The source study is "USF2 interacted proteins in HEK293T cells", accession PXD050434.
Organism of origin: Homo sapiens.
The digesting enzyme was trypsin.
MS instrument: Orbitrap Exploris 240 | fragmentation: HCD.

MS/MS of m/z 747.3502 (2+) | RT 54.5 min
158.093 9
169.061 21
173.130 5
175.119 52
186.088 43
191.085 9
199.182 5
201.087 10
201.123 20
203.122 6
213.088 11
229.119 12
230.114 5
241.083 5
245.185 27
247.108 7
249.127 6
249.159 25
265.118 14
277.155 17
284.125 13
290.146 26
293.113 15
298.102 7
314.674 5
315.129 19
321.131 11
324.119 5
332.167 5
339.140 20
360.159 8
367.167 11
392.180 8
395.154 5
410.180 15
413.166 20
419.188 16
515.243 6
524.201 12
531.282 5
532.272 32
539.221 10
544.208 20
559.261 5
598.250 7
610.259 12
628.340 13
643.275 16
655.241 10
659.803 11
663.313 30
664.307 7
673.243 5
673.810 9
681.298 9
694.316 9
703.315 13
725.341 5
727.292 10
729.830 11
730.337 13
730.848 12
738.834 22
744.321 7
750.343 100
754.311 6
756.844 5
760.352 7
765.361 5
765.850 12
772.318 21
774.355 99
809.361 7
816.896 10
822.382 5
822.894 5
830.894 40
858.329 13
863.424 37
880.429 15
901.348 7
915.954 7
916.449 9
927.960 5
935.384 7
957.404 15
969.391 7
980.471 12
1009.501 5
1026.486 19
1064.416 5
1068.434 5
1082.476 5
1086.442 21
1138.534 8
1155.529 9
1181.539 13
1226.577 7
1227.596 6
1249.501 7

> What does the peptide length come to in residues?
13 residues long.

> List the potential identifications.
GQEPDAEMVEYLI
Match confidence: confident, 99%

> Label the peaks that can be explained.
a2 = 158.09 | b2-NH3 = 169.06 | b2 = 186.09 | y2 = 245.19 | b3-NH3 = 298.10 | b3 = 315.13 | b4-NH3 = 395.15 | b6 = 598.25 | b7 = 727.29 | precursor-NH3++ = 738.83 | b8 = 858.33 | b9 = 957.40 | b10-H2O = 1068.43 | b10 = 1086.44 | b11 = 1249.50

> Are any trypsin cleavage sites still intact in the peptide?
None present.

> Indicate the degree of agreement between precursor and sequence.
m/z (calc) = 747.3451; error = +6.9 ppm.